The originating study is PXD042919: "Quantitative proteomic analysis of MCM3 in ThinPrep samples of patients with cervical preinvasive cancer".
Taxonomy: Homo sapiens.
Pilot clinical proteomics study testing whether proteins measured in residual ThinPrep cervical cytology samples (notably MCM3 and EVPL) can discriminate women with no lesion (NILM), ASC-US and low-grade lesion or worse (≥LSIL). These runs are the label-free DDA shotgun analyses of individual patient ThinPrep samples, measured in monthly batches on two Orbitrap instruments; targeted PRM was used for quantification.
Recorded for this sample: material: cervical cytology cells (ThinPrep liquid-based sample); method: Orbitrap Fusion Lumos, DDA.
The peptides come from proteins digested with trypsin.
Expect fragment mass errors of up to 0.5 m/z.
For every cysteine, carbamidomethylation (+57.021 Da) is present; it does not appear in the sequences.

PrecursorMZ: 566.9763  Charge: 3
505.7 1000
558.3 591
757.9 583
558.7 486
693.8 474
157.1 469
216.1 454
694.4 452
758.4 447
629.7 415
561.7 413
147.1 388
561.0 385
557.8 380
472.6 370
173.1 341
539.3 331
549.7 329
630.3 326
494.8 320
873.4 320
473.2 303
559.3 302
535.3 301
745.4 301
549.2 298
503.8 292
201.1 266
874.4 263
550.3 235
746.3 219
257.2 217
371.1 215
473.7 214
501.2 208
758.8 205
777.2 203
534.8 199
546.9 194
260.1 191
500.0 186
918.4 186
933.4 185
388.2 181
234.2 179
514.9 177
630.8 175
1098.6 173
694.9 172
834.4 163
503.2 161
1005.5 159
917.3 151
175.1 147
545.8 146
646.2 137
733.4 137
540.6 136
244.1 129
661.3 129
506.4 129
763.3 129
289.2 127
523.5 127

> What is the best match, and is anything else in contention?
AIKKCPVRPPSCASK - secure

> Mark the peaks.
- y13+++, 505.7
- y13++, 757.9
- y12++, 693.8
- a2 or b3++, 157.1
- y11++, 629.7
- y1, 147.1
- prec-H2O+++, 561.0
- y10++, 549.7
- y9++, 501.2
- b14++, 777.2
- y2, 234.2
- y10, 1098.6
- b13++, 733.4